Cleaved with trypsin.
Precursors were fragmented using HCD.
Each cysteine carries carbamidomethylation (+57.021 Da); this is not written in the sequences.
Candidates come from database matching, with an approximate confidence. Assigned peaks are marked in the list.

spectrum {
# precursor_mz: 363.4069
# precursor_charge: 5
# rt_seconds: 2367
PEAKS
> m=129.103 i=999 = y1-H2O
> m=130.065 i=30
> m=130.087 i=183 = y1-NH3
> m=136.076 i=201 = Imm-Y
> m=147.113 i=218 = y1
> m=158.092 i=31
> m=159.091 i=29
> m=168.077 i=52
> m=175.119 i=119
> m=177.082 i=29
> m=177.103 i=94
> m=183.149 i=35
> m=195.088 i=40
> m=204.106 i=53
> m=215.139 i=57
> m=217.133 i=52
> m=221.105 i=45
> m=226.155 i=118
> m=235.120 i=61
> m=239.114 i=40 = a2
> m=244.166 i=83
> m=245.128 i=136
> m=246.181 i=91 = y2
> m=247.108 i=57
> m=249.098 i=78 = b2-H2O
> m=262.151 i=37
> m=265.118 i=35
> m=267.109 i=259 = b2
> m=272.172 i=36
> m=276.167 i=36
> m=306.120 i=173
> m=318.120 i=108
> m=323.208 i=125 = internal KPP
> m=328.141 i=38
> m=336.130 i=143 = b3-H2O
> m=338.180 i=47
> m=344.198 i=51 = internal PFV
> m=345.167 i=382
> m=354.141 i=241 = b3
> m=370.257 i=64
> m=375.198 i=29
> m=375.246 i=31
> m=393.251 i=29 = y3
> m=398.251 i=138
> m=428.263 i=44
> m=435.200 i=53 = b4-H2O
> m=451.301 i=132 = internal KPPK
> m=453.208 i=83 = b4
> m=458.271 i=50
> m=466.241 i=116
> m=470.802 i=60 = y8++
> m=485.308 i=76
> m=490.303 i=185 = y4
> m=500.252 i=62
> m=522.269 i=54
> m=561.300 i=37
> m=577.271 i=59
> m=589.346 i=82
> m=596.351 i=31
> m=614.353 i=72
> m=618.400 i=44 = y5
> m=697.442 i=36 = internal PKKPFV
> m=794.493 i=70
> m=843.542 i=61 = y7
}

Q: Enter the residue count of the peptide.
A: The peptide is 15 residues long.

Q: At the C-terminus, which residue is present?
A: It is lysine (K).

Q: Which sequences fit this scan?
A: {"HESVEYKPPKKPFVK": "99%"}

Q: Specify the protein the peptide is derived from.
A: Ubiquitin carboxyl-terminal hydrolase 15 (USP15, Q9Y4E8), residues 773 to 787.

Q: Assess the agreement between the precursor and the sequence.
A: The theoretical value, m/z 363.4060, yields a relative error of +2.6 ppm.

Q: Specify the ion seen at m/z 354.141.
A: The peak at m/z 354.141 comes from b3, that is, the first 3 residues (HES), charge 1+.

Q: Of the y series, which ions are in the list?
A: y1, y2, y3, y4, y5, y7 and y8.